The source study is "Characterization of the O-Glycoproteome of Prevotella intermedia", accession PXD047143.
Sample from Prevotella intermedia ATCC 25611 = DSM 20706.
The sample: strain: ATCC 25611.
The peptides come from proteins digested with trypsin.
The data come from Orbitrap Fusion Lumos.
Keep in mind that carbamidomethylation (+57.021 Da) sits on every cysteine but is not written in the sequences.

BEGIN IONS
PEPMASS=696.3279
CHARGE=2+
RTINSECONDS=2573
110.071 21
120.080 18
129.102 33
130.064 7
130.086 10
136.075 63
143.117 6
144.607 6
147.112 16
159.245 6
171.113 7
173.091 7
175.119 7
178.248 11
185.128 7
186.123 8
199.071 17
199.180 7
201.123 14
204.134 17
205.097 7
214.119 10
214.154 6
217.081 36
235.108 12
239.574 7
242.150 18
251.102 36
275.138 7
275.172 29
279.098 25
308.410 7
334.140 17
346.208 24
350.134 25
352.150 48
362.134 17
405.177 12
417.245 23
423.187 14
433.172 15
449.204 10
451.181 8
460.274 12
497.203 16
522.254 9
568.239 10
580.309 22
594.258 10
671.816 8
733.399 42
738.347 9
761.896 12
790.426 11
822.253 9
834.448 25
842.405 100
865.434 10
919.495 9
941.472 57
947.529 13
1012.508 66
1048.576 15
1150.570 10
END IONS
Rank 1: TDYAVFDYAAAGK 99%
Elemental formula: C64H90N14O21 | Backbone bonds with an ion: 10 of 12 | Order not shown by the fragments: T1-D2, F6-D7
Marked peaks: 120.080 (F immonium) | 129.102 (y1-H2O) | 130.086 (y1-NH3) | 136.075 (Y immonium) | 143.117 (internal AV-CO) | 147.112 (y1) | 171.113 (internal AV) | 186.123 (y2-H2O) | 199.071 (b2-H2O) | 204.134 (y2) | 217.081 (b2) | 235.108 (internal YA) | 251.102 (internal DY-CO) | 275.172 (y3) | 279.098 (internal DY) | 346.208 (y4) | 350.134 (internal DYA) | 352.150 (a3) | 362.134 (b3-H2O) | 417.245 (y5) | 423.187 (a4) | 433.172 (b4-H2O) | 449.204 (internal DYAV) | 451.181 (b4) | 497.203 (internal FDYA) | 580.309 (y6) | 842.405 (y8) | 941.472 (y9) | 1012.508 (y10)
Apparently also in the isolation window: GGVETLTPISFNR (2+, m/z 695.87): 175.119 (y1) | 214.119 (b3) | 733.399 (y6) | 834.448 (y7) | 947.529 (y8) | 1048.576 (y9)